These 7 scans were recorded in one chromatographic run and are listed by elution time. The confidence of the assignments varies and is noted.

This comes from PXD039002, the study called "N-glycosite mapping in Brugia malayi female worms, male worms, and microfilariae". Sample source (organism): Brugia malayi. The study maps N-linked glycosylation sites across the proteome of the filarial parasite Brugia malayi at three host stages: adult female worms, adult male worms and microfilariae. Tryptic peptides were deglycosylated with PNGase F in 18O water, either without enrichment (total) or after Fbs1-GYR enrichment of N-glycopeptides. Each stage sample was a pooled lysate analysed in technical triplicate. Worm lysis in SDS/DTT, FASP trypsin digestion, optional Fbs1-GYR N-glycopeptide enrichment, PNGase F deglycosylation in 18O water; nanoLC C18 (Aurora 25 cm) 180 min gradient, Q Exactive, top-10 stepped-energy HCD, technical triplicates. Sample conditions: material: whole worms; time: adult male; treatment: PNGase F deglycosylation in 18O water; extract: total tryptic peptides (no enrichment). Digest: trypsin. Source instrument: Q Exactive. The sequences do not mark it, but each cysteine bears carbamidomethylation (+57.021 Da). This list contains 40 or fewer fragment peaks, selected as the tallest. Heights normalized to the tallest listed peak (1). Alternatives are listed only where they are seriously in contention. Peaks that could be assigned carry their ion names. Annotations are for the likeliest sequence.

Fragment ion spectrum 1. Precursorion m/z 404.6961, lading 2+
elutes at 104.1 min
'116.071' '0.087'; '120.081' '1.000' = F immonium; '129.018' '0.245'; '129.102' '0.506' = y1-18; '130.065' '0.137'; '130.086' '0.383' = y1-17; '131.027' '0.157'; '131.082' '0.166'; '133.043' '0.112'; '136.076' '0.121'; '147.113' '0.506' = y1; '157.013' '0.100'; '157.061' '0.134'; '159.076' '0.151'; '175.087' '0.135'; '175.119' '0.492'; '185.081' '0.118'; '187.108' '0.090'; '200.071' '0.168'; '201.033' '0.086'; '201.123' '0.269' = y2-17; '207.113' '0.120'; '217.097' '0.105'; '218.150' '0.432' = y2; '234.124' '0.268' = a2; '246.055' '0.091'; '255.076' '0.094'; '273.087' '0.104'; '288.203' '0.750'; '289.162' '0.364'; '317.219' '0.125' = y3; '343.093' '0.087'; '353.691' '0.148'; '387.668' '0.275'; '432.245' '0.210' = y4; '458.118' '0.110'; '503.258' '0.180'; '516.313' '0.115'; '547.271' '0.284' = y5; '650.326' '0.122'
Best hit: NFDDVAK
Certainty: 0.95
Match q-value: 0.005
Protein's organism: Brugia malayi

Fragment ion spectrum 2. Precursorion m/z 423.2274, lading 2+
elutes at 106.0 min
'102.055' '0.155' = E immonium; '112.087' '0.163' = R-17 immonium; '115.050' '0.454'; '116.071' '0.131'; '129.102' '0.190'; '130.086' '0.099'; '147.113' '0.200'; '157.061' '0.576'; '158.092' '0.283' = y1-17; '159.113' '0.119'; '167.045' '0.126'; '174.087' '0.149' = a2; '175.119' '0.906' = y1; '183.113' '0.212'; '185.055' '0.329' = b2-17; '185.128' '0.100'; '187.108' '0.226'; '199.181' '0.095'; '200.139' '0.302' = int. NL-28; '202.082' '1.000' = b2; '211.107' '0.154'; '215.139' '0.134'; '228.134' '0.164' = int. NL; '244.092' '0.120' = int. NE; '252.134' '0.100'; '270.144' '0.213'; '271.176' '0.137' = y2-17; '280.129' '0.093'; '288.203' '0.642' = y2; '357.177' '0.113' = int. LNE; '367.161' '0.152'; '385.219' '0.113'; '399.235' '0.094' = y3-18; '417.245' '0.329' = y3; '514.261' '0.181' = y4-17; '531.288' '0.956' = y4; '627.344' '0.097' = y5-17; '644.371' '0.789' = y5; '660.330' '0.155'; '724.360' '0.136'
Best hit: SNLNEIR
Certainty: 0.95
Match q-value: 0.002
Protein's organism: Brugia malayi

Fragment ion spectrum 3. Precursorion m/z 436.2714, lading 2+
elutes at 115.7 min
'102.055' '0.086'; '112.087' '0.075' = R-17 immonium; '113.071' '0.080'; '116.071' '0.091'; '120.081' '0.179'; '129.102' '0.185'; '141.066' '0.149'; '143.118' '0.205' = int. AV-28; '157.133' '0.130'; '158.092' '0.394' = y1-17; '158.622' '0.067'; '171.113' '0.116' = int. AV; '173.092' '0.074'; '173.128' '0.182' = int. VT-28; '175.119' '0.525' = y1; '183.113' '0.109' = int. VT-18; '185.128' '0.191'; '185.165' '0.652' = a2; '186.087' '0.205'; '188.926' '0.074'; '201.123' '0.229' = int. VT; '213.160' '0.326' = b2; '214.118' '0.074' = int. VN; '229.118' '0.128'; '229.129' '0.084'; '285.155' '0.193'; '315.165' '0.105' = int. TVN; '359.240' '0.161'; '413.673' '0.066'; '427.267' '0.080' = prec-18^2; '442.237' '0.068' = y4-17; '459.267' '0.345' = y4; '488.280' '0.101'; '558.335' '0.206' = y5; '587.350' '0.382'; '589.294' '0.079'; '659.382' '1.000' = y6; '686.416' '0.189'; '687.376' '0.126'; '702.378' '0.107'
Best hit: LVTVNAVR
Certainty: 0.80
Could also be: other 0.20
Further peaks fit a co-eluting peptide: NAVVEIAR (2+, m/z 436.25): 186.087 is b2 | 285.155 is b3 | 359.240 is y3 | 488.280 is y4 | 587.350 is y5 | 686.416 is y6

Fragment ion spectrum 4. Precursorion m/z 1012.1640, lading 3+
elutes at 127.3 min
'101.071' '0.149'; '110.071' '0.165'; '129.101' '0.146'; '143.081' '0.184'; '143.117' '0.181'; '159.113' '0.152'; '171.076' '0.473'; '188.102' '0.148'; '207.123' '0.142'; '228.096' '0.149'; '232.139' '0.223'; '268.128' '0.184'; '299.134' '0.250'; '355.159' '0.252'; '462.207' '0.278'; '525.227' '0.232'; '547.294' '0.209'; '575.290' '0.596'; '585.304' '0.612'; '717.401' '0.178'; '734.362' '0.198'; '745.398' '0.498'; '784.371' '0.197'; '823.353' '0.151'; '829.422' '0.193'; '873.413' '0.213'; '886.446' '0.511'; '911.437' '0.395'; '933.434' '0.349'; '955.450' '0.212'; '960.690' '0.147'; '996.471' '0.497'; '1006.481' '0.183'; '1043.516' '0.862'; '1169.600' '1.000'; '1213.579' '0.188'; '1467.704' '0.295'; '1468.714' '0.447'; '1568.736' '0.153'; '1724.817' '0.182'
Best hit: none found

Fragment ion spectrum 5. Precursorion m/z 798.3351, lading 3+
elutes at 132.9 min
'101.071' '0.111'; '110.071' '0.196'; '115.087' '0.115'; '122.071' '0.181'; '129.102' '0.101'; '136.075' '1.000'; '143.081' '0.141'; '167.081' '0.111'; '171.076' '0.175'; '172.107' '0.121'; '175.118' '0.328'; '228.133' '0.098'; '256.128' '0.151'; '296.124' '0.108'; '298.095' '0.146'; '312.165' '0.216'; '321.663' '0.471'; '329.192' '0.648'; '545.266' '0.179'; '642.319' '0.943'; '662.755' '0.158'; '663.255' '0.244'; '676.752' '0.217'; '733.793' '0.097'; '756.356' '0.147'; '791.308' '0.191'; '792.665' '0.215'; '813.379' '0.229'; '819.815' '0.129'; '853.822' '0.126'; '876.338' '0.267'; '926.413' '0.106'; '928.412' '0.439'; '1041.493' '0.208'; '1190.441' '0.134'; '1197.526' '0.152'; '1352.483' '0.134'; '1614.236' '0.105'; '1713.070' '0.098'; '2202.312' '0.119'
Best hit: unknown

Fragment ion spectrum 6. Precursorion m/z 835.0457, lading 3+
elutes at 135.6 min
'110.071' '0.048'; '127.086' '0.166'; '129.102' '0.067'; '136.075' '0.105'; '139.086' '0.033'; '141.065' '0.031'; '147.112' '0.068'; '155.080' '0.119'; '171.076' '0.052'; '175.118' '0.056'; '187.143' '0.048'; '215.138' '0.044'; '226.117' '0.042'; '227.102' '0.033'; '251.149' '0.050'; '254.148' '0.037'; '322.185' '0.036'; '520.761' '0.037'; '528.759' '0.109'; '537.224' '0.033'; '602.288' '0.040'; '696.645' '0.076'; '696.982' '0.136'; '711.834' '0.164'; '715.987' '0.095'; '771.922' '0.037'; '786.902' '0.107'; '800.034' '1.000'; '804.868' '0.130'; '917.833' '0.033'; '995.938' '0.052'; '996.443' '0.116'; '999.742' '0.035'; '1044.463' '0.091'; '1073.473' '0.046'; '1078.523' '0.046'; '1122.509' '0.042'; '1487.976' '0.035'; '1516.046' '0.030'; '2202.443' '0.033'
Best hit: unknown

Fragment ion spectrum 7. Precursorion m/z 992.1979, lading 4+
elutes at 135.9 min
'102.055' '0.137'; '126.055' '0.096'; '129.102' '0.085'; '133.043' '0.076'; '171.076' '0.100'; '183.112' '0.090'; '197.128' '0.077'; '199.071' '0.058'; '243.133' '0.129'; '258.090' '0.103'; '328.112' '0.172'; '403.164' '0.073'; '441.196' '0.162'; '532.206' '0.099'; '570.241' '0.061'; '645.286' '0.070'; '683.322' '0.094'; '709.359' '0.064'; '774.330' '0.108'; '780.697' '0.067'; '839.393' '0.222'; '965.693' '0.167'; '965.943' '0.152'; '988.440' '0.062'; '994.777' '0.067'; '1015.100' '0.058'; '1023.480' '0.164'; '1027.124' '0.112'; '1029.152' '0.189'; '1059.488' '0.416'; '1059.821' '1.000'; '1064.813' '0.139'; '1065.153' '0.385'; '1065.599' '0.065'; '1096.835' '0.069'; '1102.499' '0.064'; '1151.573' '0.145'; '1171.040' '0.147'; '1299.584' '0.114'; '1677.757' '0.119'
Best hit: no confident match